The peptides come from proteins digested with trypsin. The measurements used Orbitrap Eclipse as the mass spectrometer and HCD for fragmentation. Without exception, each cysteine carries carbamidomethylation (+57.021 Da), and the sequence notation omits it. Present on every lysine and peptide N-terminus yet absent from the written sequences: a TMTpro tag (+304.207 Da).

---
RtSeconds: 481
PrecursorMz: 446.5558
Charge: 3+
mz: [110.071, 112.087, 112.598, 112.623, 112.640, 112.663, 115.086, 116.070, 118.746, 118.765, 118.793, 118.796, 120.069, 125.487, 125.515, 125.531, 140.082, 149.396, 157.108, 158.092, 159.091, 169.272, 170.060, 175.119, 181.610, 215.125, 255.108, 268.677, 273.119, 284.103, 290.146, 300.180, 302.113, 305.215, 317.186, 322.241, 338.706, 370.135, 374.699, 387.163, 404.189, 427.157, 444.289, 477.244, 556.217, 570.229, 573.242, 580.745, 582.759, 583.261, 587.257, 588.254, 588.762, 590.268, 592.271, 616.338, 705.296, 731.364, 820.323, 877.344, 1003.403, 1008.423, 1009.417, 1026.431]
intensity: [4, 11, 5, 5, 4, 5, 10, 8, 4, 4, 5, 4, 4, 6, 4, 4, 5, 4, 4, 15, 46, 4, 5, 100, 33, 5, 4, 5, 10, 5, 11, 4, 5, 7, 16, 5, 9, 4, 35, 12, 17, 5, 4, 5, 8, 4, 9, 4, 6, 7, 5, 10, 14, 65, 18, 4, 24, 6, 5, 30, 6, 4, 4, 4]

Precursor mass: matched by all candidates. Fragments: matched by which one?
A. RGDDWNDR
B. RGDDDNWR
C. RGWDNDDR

The answer is A.

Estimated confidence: 0.99
Assignments:
112.09 → Imm-R-NH3
157.11 → y1-H2O
158.09 → y1-NH3
159.09 → Imm-W
175.12 → y1
273.12 → y2-NH3
290.15 → y2
302.11 → DW internal
305.22 → tag ion
317.19 → b3++
374.70 → b4++
387.16 → y3-NH3
404.19 → y3
573.24 → y4-NH3
590.27 → y4
616.34 → b3-NH3
705.30 → y5
731.36 → b4-NH3
820.32 → y6
877.34 → y7